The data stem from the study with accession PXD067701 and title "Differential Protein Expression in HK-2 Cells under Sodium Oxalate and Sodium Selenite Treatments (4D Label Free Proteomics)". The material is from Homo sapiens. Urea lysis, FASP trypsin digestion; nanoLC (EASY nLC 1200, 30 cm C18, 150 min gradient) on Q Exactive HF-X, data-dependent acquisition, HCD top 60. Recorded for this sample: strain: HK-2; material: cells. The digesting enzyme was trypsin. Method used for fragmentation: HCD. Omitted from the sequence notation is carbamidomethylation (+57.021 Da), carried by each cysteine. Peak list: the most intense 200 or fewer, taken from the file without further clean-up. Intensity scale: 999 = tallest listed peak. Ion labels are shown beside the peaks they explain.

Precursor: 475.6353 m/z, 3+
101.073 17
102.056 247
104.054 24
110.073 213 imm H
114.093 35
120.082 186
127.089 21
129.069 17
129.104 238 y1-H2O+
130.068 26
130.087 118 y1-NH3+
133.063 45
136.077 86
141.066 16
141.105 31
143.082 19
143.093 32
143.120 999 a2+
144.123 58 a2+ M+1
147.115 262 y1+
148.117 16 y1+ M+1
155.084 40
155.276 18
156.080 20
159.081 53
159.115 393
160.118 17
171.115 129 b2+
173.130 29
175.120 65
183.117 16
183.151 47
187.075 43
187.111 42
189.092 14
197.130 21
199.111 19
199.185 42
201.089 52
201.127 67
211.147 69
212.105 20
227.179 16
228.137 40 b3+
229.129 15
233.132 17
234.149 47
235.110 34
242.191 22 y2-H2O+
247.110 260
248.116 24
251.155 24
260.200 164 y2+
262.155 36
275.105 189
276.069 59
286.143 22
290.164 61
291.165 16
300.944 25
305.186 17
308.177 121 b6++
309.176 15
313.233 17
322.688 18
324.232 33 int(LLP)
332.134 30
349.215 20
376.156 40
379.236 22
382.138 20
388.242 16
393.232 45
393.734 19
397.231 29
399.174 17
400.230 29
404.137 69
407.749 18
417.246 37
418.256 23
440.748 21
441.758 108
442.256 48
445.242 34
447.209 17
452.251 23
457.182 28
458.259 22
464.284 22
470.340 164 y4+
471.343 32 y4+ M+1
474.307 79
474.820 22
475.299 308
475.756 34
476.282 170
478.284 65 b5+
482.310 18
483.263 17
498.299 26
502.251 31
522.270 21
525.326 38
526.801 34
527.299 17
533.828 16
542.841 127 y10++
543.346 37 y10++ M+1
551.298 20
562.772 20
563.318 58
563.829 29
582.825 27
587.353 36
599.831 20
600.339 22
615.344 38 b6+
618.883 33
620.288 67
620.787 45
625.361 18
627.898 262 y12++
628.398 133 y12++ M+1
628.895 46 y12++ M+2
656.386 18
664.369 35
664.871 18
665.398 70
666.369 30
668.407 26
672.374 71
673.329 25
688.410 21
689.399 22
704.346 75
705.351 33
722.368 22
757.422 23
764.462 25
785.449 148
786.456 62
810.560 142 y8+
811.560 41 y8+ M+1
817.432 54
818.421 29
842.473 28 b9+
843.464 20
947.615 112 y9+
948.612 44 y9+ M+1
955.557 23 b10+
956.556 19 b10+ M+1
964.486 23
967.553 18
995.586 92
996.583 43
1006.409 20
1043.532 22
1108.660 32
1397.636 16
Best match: GIGIHHGGLLPILK
Probability: 98%
Also possible: none close
PTMs: none; Monoisotopic mass: 1423.8664 Da; Neutral mass: 1423.884 Da; Residues the ladder does not order: G1-I2, G7-L9, P11-I12